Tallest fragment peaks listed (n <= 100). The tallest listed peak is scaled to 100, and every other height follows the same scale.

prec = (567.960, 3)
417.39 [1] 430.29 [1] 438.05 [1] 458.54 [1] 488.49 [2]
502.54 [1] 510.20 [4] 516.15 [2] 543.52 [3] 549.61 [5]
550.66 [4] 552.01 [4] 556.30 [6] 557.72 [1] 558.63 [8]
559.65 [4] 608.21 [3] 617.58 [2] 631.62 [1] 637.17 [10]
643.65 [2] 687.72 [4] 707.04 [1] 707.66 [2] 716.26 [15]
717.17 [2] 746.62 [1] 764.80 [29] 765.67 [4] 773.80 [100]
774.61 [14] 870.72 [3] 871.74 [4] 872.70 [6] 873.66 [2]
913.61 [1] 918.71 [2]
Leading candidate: GVDGTGIVEKEEAGAAAK, probability 99%
Mods: none; Molecular formula: C71H120N20O28; Matched intensity: 64%; Bonds covered: 6 of 17; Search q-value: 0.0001; Precursor neutral mass: 1700.858 Da; Residues whose order the peaks leave open: G1-V2, G6-I7, V8-A13, G14-K18
Peak labels: 552.01 y11(2+); 637.17 y13(2+); 687.72 y14(2+); 716.26 y15(2+); 773.80 y16(2+); 643.65 b13(2+); 764.80 y16-H2O(2+) or y16-NH3(2+)

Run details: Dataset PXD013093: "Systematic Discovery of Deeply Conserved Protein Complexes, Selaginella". Sample from Selaginella moellendorffii. Recorded for this sample: run type: fraction series; material: green tissue; extract: native protein extract, size exclusion chromatography; fraction: SEC fraction 20. Digestion was done with trypsin. Measured on Orbitrap Fusion Lumos. The fragment scans are low resolution (about ±0.5 m/z).